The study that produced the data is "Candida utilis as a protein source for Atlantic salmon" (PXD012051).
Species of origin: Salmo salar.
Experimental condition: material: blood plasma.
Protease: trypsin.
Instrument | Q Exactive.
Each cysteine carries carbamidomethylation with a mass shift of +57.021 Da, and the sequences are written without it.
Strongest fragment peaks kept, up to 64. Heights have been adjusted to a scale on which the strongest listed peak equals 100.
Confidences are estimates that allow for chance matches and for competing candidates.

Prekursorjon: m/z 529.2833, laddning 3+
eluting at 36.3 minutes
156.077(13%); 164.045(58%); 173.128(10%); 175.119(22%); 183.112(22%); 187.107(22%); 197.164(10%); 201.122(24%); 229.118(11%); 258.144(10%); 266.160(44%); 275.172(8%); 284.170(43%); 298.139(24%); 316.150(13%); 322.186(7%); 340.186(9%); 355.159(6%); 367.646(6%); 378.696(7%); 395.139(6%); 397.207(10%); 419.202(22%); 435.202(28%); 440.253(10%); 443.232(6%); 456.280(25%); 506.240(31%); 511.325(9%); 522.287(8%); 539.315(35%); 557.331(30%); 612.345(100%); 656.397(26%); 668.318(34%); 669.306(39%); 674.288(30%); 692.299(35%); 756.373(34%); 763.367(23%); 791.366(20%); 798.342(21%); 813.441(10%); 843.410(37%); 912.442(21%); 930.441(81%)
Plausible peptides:
1. KIDVTVSSAQCLHK, probability 0.90
PTMs: only the fixed ones
Molecular formula: C67H116N20O22S
Theoretical neutral mass: 1584.8294 Da
Mass error: -0.8 ppm
Bond coverage: 6 of 13
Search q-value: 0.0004
Measured neutral mass: 1584.828 Da
Residues whose order the peaks leave open: K1-V4, A9-L12, H13-K14
Peak assignments:
156.077(13%) ?; 164.045(58%) ?; 173.128(10%) ?; 175.119(22%) ?; 183.112(22%) ?; 187.107(22%) ?; 197.164(10%) ?; 201.122(24%) ?; 229.118(11%) ?; 258.144(10%) ?; 266.160(44%) y2-H2O; 275.172(8%) ?; 284.170(43%) y2; 298.139(24%) internal DVT-H2O; 316.150(13%) internal DVT; 322.186(7%) ?; 340.186(9%) b3-NH3; 355.159(6%) ?; 367.646(6%) ?; 378.696(7%) y6++; 395.139(6%) ?; 397.207(10%) ?; 419.202(22%) ?; 435.202(28%) ?; 440.253(10%) ?; 443.232(6%) ?; 456.280(25%) b4; 506.240(31%) ?; 511.325(9%) ?; 522.287(8%) ?; 539.315(35%) b5-H2O; 557.331(30%) b5; 612.345(100%) ?; 656.397(26%) b6; 668.318(34%) y5-NH3; 669.306(39%) ?; 674.288(30%) ?; 692.299(35%) ?; 756.373(34%) y6; 763.367(23%) ?; 791.366(20%) ?; 798.342(21%) ?; 813.441(10%) b8-NH3; 843.410(37%) y7; 912.442(21%) y8-H2O; 930.441(81%) y8